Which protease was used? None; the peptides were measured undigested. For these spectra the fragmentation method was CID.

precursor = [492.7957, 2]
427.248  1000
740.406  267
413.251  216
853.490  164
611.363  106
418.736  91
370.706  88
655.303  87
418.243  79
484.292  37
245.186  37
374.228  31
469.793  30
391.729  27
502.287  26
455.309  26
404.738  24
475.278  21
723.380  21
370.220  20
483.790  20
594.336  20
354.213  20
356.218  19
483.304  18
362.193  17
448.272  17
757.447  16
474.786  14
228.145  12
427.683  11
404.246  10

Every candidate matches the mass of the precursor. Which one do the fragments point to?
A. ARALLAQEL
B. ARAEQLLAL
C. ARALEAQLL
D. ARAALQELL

Answer: D

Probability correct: 98%
Peak annotations:
228.145 → b2
245.186 → y2
356.218 → y3-H2O
362.193 → b7-NH3²⁺
370.220 → b4
370.706 → b7²⁺
374.228 → y3
418.243 → b8-H2O²⁺
418.736 → b8-NH3²⁺
427.248 → b8²⁺
448.272 → y8-H2O²⁺
455.309 → a5
483.304 → b5
483.790 → parent-H2O²⁺
502.287 → y4
594.336 → b6-NH3
611.363 → b6
723.380 → b7-NH3
740.406 → b7
757.447 → y7
853.490 → b8